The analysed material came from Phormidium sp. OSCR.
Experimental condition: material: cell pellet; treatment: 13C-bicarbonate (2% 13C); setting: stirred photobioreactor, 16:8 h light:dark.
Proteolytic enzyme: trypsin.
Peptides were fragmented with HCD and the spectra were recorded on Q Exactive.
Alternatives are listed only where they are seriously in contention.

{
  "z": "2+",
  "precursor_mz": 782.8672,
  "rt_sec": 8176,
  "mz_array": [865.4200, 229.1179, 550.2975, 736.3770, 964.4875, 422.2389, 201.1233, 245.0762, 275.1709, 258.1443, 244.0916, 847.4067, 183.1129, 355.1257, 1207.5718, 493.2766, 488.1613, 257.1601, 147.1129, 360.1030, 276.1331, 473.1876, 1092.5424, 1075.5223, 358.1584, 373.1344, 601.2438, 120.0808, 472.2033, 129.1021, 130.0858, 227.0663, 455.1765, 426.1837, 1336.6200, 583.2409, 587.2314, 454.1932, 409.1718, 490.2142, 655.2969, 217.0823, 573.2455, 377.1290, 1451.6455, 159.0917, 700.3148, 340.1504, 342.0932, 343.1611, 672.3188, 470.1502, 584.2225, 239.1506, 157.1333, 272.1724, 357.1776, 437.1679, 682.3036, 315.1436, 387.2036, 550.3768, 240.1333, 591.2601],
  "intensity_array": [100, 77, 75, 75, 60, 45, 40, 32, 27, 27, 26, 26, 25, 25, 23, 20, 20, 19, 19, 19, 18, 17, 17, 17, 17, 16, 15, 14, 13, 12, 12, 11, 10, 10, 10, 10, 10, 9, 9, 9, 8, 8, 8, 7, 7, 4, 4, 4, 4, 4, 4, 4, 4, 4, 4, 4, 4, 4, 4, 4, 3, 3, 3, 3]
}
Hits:
1) LDEDQVEWGAFQK (99%)
Modified residues: none
Theoretical neutral mass: 1563.7205 Da
Cleavages seen: 12 of 12
Neutral mass: 1563.720 Da
Cleavage: one end was not made by the enzyme
Peak annotations: 865.4200 is y7, 229.1179 is b2, 550.2975 is y5, 736.3770 is y6, 964.4875 is y8, 422.2389 is y3, 201.1233 is a2, 245.0762 is DE internal, 275.1709 is y2, 258.1443 is y2-NH3, 244.0916 is DQ internal, 847.4067 is y7-H2O, 355.1257 is EDQ-H2O internal, 1207.5718 is y10, 493.2766 is y4, 488.1613 is DEDQ internal, 257.1601 is y2-H2O, 147.1129 is y1, 360.1030 is DED internal, 276.1331 is FQ internal, 473.1876 is b4, 1092.5424 is y9, 1075.5223 is y9-NH3, 358.1584 is b3, 373.1344 is EDQ internal, 601.2438 is b5, 120.0808 is imm. F, 472.2033 is EDQV internal, 129.1021 is y1-H2O, 130.0858 is y1-NH3, 227.0663 is DE-H2O internal, 455.1765 is b4-H2O, 1336.6200 is y11, 583.2409 is b5-H2O, 217.0823 is DE-CO internal, 1451.6455 is y12, 159.0917 is imm. W, 700.3148 is b6, 340.1504 is b3-H2O, 342.0932 is DED-H2O internal, 343.1611 is DQV internal, 672.3188 is a6, 584.2225 is b5-NH3, 357.1776 is QVE internal, 682.3036 is b6-H2O, 315.1436 is WGA internal